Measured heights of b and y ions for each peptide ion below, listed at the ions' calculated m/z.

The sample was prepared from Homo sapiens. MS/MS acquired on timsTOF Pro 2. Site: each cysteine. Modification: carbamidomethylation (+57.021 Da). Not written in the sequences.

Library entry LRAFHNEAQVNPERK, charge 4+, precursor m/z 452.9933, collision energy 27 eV
265.158 170 y4^2+
270.192 48 b2
303.214 134 y2
313.182 261 b5^2+
322.180 48 y5^2+
341.230 83 b3
370.204 361 b6^2+
371.714 42 y6^2+
432.257 234 y3
434.725 999 b7^2+
435.743 66 y7^2+
470.243 613 b8^2+
471.262 143 y8^2+
488.298 332 b4
529.309 959 y4
534.273 654 b9^2+
535.783 42 y9^2+
583.807 84 b10^2+
592.805 19 y10^2+
625.357 208 b5
640.828 39 b11^2+
643.352 193 y5
739.400 128 b6
742.421 45 y6
868.442 57 b7
870.479 47 y7
939.480 208 b8
941.516 34 y8
1067.538 27 b9
1070.559 22 y9
1166.607 27 b10

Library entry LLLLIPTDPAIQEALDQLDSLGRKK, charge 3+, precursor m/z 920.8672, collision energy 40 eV
227.175 407 b2
340.259 518 b3
453.344 641 b4
488.330 666 y4
566.428 882 b5
857.478 678 y15^2+
941.523 654 y17^2+
999.037 463 y18^2+
1044.616 425 y9
1049.561 610 y19^2+
1098.087 721 y20^2+
1154.629 765 y21^2+
1211.171 425 y22^2+
1267.713 351 y23^2+
1307.744 999 b24^2+
1343.764 721 y12

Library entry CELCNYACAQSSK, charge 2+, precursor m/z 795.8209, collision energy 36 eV
234.145 874 y2
290.081 519 b2
321.177 999 y3
403.165 425 b3
449.235 330 y4
520.273 549 y5
563.195 435 b4
677.238 330 b5
680.303 839 y6
751.340 435 y7
840.302 425 b6
911.339 340 b7
914.404 335 y8
1028.447 300 y9
1188.477 435 y10
1270.465 595 b10
1301.561 385 y11
1444.529 350 b12

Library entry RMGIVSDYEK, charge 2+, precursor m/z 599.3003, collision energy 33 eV
276.155 553 y2
439.219 639 y3
458.254 846 b4
554.246 673 y4
557.323 693 b5
641.278 713 y5
644.355 586 b6
740.346 733 y6
759.382 999 b7
922.445 686 b8
1041.492 886 y9
1051.488 566 b9